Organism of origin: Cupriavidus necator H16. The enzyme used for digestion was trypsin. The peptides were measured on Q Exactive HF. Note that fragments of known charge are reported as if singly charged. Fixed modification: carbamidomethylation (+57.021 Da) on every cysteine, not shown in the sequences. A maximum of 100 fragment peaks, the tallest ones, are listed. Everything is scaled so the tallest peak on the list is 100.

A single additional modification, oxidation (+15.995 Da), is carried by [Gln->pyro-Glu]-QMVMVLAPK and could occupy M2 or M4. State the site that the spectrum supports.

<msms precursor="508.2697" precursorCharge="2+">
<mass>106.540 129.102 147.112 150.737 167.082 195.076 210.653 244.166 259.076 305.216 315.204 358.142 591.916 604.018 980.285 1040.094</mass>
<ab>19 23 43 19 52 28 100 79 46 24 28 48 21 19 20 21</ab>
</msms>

Compatible with b2 at 259.076 and b3 at 358.142: M2. Not compatible: M4. The site turns out to be M2: [Gln->pyro-Glu]-QM[Oxidation]VMVLAPK.

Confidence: 99%
Labelled peaks: y1-H2O 129.102 | y1 147.112 | b2-CH4SO 195.076 | y2 244.166 | b2 259.076 | y3 315.204 | b3 358.142